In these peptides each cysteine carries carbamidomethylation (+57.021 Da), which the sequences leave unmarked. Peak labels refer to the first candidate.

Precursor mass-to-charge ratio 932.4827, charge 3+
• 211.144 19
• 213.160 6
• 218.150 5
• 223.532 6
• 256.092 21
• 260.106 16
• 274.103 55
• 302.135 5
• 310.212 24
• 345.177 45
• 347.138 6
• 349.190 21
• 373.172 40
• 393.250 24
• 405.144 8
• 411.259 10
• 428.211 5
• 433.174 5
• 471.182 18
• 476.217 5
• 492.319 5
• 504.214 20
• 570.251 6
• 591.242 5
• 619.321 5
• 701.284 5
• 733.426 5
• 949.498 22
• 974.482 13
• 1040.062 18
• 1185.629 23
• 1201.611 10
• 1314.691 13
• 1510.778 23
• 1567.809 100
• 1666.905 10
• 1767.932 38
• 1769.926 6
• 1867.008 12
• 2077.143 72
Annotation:
- y2, 218.150
- y3, 349.190
- y7, 733.426
- y9, 949.498
- y11, 1185.629
- y14, 1510.778
- y15, 1567.809
- y16, 1666.905
- y17, 1767.932
- y18, 1867.008
- y20, 2077.143
- b3, 274.103
- b4, 373.172
- b5, 504.214
- b6, 591.242
- b3-18, 256.092
- b7-18, 701.284
- a4, 345.177
- a5, 476.217
- internal PL, 211.144
- internal LV, 213.160
- internal SDV, 302.135
- internal PLV, 310.212
- internal MSQ, 347.138
- internal PLVT, 411.259
- internal SDVM, 433.174
Peptide: ASDVMSQPLVTVGPEVHVSEASLIMAK, high, 99%
PTMs: none; Formula: C121H203N31O40S2; Calculated monoisotopic mass: 2794.4245 Da; Intensity explained: 80%; Backbone bonds with an ion: 15 of 26; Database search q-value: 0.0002; Protein match: Putative CBS domain-containing signal transduction (NVIE_024740, A0A060HML9)

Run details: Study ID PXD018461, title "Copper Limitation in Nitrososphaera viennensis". The sample is from Nitrososphaera viennensis EN76. Experimental condition: strain: EN76; material: cells; treatment: copper limitation (TETA chelator); time: 13 days; extract: TRIzol protein extract. The enzyme used for digestion was trypsin. What were the spectra measured on? Q Exactive Plus. Fragments with a clear isotope pattern were recalculated as singly charged ions.